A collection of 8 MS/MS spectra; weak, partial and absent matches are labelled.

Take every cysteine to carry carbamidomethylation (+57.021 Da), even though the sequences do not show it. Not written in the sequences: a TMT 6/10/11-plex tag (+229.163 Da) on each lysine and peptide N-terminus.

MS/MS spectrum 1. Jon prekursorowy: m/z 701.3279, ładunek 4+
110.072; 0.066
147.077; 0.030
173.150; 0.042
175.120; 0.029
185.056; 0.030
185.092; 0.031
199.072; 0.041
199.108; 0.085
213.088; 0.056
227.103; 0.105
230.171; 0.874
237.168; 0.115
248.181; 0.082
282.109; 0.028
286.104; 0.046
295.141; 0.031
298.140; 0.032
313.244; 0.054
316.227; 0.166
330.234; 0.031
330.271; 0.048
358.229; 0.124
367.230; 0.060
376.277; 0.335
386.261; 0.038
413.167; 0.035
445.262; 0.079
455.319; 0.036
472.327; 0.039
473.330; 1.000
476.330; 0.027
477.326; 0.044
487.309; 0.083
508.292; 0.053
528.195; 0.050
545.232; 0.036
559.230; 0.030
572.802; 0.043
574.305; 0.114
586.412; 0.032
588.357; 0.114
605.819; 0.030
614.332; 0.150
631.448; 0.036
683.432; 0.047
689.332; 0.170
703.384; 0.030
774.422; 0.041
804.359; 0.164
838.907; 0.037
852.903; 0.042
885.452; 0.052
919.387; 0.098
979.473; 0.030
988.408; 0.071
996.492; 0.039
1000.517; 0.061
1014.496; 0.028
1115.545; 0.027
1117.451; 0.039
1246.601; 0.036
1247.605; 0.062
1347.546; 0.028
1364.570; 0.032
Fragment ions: 473.33 y2 | 230.17 intact tag | 376.28 y1 | 689.33 b4 | 804.36 b5 | 358.23 b1 | 237.17 y2++ | 574.31 b3 | 588.36 y3 | 227.10 int(PE) | 919.39 b6 | 199.11 int(PE-CO) | 487.31 int(EK) | 445.26 b2 | 988.41 b7-H3PO4 | 1000.52 y7 | 213.09 int(DP) | 885.45 y6-H2O | 528.20 int(PEADD) | 852.90 b11-H3PO4++ | 774.42 y5 | 1117.45 b8-H3PO4 | 455.32 y2-H2O | 413.17 int(PEAD) | 298.14 int(PEA) | 185.09 int(DP-CO) | 330.23 a1 | 703.38 y4 | 1347.55 b10-H3PO4
Leading candidate: QSEDDDS[+79.9663]ETEKPEADDPK
Probability: 0.95
Taxon: Mus musculus

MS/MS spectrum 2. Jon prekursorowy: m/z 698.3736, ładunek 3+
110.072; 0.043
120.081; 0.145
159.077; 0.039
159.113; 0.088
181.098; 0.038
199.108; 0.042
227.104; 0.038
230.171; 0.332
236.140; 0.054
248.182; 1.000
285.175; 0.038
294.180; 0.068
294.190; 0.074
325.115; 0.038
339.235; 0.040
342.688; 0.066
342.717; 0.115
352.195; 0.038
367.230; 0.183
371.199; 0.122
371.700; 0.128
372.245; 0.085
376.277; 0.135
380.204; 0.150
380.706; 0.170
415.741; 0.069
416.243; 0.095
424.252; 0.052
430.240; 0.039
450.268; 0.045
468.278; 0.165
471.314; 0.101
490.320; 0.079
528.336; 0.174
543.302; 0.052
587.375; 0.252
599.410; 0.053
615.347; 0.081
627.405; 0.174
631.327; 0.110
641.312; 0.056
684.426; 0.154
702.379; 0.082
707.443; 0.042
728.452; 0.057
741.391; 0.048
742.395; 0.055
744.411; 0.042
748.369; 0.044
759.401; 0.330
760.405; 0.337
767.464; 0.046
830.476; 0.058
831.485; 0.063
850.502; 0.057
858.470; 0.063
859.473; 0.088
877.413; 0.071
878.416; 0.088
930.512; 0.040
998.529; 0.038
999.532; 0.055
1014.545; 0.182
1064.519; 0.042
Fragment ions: 230.17 intact tag | 587.38 y3 | 1014.55 b9 | 528.34 b4 | 627.41 b5 | 684.43 y4 | 376.28 y1 | 342.72 y4++ | 471.31 b3 | 372.25 b2 | 490.32 y2 | 294.19 y3++ | 728.45 b6 | 599.41 a5 | 767.46 b7-H2O
Leading candidate: AAVGVTGNDITT[+79.9663]PPNK
Probability: 0.95
Next best: AAVGVTGNDIT[+79.9663]TPPNK - 0.05
Taxon: Mus musculus

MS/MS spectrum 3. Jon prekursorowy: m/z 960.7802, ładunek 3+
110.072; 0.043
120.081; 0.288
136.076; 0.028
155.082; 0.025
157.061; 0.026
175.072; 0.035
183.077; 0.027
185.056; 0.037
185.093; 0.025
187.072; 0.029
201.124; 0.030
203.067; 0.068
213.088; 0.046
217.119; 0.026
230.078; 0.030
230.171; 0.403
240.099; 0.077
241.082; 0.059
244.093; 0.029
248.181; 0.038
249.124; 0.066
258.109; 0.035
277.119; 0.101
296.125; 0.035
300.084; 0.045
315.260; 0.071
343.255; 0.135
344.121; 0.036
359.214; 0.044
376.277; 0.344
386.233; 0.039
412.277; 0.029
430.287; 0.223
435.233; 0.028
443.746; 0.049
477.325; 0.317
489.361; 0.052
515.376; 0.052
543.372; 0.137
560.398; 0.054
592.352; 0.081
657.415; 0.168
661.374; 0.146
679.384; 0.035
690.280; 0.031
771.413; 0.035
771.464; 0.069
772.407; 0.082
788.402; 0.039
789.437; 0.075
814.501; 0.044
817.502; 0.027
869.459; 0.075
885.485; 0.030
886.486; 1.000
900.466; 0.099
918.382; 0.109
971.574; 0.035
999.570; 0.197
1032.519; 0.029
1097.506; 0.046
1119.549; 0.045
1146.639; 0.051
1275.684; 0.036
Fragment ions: 886.49 b6 | 230.17 intact tag | 376.28 y1 | 477.33 y2 | 120.08 immonium F | 430.29 b2 | 999.57 b7 | 657.42 b4 | 661.37 y4-H3PO4 | 543.37 b3 | 343.26 b1 | 277.12 int(FE) | 592.35 y3 | 869.46 b6-NH3 | 789.44 y5-H3PO4 | 315.26 a1 | 771.46 b5 | 203.07 int(DS) | 249.12 int(FE-CO) | 515.38 a3 | 1146.64 b8 | 1119.55 y8-H3PO4 | 185.06 int(DS-H2O) | 1275.68 b9 | 344.12 int(NND) | 971.57 a7 | 175.07 int(DS-CO) | 201.12 int(SL) | 230.08 int(ND) | 187.07 int(AD) | 1032.52 y7-H3PO4 | 244.09 int(DQ) | 412.28 b2-H2O
Leading candidate: LSLNNDIFEADSDSDQQS[+79.9663]DTK
Probability: 0.90
Next best: LSLNNDIFEADSDS[+79.9663]DQQSDTK - 0.10
Taxon: Mus musculus

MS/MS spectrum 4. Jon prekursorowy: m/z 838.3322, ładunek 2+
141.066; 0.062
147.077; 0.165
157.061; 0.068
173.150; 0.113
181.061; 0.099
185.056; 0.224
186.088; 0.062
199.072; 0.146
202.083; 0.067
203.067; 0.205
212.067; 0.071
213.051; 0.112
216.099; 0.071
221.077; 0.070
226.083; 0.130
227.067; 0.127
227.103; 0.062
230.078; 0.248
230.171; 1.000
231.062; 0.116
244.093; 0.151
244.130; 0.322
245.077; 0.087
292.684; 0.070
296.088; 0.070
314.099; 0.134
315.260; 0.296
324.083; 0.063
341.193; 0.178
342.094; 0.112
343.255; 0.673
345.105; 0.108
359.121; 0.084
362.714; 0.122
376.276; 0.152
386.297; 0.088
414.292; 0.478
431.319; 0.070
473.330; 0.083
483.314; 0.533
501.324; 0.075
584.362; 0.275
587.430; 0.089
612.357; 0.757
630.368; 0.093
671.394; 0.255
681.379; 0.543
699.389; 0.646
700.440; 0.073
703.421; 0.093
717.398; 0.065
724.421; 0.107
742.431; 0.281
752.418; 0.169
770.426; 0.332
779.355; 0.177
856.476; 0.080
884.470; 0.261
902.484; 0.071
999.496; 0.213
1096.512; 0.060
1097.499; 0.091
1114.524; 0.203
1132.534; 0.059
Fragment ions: 230.17 intact tag | 612.36 b4-H2O | 343.26 b1 | 699.39 b5-H3PO4 | 483.31 b3-H2O | 414.29 b2 | 770.43 b6-H3PO4 | 315.26 a1 | 884.47 b7-H3PO4 | 230.08 int(ND) | 999.50 b8-H3PO4 | 203.07 y2-H2O | 1114.52 b9-H3PO4 | 779.36 b5-H2O | 244.09 int(NE) | 226.08 int(NE-H2O) | 227.07 int(ED-H2O) | 231.06 int(DD) | 345.11 int(NDD) | 630.37 b4 | 386.30 a2 | 245.08 int(ED) | 359.12 int(DNE) | 473.33 a3 | 501.32 b3 | 216.10 int(NE-CO) | 221.08 y2 | 202.08 int(ND-CO) | 186.09 int(AN)
Leading candidate: LASES[+79.9663]ANDDNEDS
Probability: 0.75
Next best: LAS[+79.9663]ESANDDNEDS - 0.20
Taxon: Mus musculus

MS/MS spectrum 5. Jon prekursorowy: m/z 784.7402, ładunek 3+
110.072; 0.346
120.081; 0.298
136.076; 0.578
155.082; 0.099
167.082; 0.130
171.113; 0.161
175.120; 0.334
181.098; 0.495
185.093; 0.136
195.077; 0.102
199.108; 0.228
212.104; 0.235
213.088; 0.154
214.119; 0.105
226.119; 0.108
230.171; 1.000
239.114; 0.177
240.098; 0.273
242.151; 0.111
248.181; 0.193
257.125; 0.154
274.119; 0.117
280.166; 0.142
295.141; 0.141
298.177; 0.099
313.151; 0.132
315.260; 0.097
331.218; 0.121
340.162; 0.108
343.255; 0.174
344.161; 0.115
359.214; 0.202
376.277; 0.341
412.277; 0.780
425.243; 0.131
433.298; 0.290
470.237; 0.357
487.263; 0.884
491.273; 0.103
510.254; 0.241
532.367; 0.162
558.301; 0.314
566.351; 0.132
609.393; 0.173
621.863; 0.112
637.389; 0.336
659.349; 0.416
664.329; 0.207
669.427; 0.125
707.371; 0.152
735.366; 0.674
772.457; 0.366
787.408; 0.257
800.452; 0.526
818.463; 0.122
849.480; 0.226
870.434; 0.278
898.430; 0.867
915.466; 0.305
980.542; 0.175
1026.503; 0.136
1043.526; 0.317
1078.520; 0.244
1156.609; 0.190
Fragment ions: 230.17 intact tag | 487.26 y4 | 898.43 b6 | 412.28 b2-H3PO4 | 735.37 b5 | 136.08 immonium Y | 800.45 b6-H3PO4 | 181.10 int(PT-H2O) | 659.35 y6 | 470.24 y4-NH3 | 637.39 b5-H3PO4 | 175.12 y1 | 1043.53 y9 | 558.30 y5 | 915.47 y8 | 870.43 a6 | 787.41 y7 | 1078.52 b8-H2O | 510.25 b2 | 199.11 int(PT) | 664.33 b4 | 1156.61 y10 | 343.26 b1 | 171.11 int(PT-CO) | 257.13 int(QQ) | 707.37 a5 | 280.17 int(PTV-H2O) | 295.14 int(PSQ-H2O) | 185.09 int(PS) | 1026.50 y9-NH3 | 313.15 int(PSQ) | 566.35 b4-H3PO4 | 167.08 int(PS-H2O) | 242.15 int(IQ) | 226.12 int(PGA) | 155.08 int(PG) | 298.18 int(PTV) | 315.26 a1
Leading candidate: LS[+79.9663]PGAYPTVIQQQTAPSQR at M+1
Probability: 0.99
Taxon: Mus musculus

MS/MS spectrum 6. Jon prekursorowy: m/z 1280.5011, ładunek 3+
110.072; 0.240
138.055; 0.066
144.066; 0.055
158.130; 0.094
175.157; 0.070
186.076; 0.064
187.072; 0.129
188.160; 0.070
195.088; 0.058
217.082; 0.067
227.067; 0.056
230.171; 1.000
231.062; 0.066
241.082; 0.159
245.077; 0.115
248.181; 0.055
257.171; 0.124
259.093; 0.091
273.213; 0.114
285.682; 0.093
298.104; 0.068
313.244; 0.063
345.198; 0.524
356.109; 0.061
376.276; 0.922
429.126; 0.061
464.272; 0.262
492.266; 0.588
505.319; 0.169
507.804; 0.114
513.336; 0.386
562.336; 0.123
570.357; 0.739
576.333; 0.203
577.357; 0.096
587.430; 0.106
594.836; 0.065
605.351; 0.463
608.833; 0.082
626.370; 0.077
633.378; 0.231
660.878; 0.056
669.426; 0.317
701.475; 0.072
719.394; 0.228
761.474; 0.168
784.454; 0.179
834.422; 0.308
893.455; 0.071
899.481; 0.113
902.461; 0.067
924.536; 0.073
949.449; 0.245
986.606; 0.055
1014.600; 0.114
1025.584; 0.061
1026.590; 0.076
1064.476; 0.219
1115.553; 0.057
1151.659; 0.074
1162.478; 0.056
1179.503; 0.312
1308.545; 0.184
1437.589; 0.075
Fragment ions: none
Leading candidate: unidentified

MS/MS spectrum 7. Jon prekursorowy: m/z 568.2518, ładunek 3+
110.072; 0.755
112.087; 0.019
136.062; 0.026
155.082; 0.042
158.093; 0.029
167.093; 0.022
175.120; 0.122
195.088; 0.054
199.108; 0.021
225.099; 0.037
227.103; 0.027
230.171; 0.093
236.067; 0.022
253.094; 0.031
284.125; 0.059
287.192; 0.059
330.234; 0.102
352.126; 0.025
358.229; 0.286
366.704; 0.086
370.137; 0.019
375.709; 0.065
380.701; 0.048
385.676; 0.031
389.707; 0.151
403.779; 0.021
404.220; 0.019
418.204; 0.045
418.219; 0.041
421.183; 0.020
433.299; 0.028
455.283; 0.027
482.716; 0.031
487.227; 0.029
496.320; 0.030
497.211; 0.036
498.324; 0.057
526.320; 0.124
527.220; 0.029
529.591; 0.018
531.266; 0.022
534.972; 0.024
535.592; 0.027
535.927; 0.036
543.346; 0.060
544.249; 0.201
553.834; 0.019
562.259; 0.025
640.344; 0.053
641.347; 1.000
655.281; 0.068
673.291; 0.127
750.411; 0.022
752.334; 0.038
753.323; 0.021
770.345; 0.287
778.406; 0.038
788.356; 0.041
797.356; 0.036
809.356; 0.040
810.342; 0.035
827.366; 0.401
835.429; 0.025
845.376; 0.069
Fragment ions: 641.35 b5 | 110.07 immonium H | 827.37 y9-H3PO4 | 770.35 y8-H3PO4 | 358.23 b2 | 544.25 y6-H3PO4 | 389.71 b6++ | 673.29 y7-H3PO4 | 526.32 b4 | 175.12 y1 | 330.23 a2 | 230.17 intact tag | 284.13 int(PAD) | 287.19 b1 | 498.32 a4 | 195.09 int(HG) | 380.70 b6-H2O++ | 418.20 y4 | 155.08 int(GP) | 418.22 b7++ | 778.41 b6 | 225.10 int(DH-CO) | 535.93 prec-H3PO4+++ M+1 | 482.72 y10-H3PO4++ | 253.09 int(DH) | 385.68 y8-H3PO4++ | 158.09 y1-NH3 | 487.23 y5-H3PO4 | 535.59 prec-H3PO4+++ | 227.10 int(PE) | 455.28 b3 | 835.43 b7 | 750.41 a6 | 531.27 b9++ | 167.09 int(HG-CO) | 199.11 int(PE-CO) | 421.18 int(PADH) | 112.09 immonium R-NH3
Leading candidate: GAPADHGPEGS[+79.9663]GGER
Probability: 0.99
Taxon: Mus musculus

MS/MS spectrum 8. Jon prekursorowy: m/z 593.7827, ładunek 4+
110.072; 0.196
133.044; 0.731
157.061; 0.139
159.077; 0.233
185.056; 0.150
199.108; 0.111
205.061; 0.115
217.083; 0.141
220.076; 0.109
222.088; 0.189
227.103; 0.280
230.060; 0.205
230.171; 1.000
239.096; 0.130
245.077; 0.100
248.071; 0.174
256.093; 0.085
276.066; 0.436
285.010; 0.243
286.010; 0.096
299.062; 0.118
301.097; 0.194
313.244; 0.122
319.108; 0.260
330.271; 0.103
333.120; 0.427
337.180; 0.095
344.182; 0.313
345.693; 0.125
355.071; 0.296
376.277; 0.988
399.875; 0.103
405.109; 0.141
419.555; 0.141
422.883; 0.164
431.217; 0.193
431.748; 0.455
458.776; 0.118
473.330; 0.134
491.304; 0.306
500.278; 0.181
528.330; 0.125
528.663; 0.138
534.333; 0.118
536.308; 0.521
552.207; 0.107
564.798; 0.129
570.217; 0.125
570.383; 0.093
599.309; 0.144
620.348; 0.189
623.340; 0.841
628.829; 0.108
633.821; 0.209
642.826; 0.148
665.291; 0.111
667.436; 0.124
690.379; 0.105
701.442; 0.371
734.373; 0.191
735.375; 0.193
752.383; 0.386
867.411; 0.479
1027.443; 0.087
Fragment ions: 230.17 intact tag | 376.28 y1 | 133.04 immonium C(cam) | 431.75 b3++ | 491.30 y2 | 110.07 immonium H | 735.38 y4 | 620.35 y3 | 500.28 b4++ | 642.83 b7-H3PO4++ | 599.31 b6-H3PO4++ | 564.80 b5++
Leading candidate: KCDHES[+79.9663]SPGTDEDK
Probability: 0.60
Next best: KCDHESS[+79.9663]PGTDEDK - 0.40
Taxon: Mus musculus

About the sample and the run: organism=Mus musculus. Islet proteins digested, TMT labeled, sequential TiO2 enrichment of phosphopeptides and formerly sialylated N-linked glycopeptides; LC-MS/MS on Orbitrap Fusion Lumos and Q Exactive HF.